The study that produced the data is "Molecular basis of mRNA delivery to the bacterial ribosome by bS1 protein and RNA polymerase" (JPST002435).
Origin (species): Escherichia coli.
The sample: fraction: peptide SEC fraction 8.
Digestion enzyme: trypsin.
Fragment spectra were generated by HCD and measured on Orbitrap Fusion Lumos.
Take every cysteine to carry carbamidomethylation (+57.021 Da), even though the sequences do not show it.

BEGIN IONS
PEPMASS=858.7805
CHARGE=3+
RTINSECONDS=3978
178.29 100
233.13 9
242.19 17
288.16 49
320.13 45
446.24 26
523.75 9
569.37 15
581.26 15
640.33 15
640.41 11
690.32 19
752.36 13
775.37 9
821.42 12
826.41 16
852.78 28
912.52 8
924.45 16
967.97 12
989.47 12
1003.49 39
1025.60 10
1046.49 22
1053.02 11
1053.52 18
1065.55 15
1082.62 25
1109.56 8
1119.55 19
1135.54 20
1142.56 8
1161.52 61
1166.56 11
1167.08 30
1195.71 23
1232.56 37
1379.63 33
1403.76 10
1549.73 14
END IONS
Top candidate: IKDLVASGQLGIFAN(+0.98)GYWGHPAMK, secure
Matched intensity: 64% | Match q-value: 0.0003 | Protein match: Hydrogenase-2 large chain (hybC, P0ACE1) | Residues: 155-178 | Organism: Escherichia coli | Order not fixed by the main ion series: I1-K2, G8-Q9, G19-H20, P21-K24
Identified fragments:
m/z 446.24: y4+
m/z 640.33: y6+
m/z 826.41: y7+
m/z 989.47: y8+
m/z 1046.49: y9+
m/z 523.75: y9++
m/z 1161.52: y10+
m/z 581.26: y10++
m/z 1232.56: y11+
m/z 1379.63: y12+
m/z 690.32: y12++
m/z 1549.73: y14+
m/z 775.37: y14++
m/z 924.45: y17++
m/z 967.97: y18++
m/z 1003.49: y19++
m/z 1053.02: y20++
m/z 1109.56: y21++
m/z 1167.08: y22++
m/z 242.19: b2+
m/z 569.37: b5+
m/z 640.41: b6+
m/z 912.52: b9+
m/z 1025.60: b10+
m/z 1082.62: b11+
m/z 1195.71: b12+
m/z 852.78: p-H2O+++
m/z 1053.52: y20++ isotope